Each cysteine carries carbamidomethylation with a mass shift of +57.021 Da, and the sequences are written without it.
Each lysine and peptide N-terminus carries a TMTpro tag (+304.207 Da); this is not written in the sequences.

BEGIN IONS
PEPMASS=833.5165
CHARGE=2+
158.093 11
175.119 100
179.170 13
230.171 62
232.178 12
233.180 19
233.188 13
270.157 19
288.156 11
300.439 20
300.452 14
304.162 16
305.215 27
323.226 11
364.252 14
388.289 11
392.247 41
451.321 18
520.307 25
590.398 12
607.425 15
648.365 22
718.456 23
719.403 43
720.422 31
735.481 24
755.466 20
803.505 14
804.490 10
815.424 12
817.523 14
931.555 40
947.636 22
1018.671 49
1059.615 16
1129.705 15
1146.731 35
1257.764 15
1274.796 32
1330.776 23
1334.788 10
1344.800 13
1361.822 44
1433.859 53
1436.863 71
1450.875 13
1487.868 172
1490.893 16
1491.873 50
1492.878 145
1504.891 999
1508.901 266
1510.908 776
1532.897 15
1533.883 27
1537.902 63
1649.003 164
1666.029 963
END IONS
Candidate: SQQALVQKR (probable, 90%)
Mods: only the fixed ones; Elemental formula: C60[13C]14H130N18[15N]4O20; Theoretical neutral mass: 1665.0183 Da; Precursor error: +0.1 ppm; Bond coverage: 7 of 8; Source protein: ATP synthase peripheral stalk subunit b, mitochondrial (ATP5PB, P24539); Position in protein: 155-163; Protein's organism: Homo sapiens; Precursor neutral mass: 1665.018 Da; Order not fixed by the main ion series: L5-V6
Fragment matches: 158.093: y1-NH3, 175.119: y1, 305.215: tag ion, 364.252: a1, 392.247: b1, 520.307: b2, 590.398: y2-NH3, 607.425: y2, 648.365: b3, 718.456: y3-NH3, 719.403: b4, 735.481: y3, 817.523: y4-NH3, 931.555: b6, 947.636: y5, 1018.671: y6, 1059.615: b7, 1129.705: y7-NH3, 1146.731: y7, 1257.764: y8-NH3, 1274.796: y8, 1666.029: p

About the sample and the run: Sample source (organism): Homo sapiens. Protease used: trypsin. For these measurements the instrument was Q Exactive HF-X. Charge deconvolution was applied to those fragments whose charge was readable.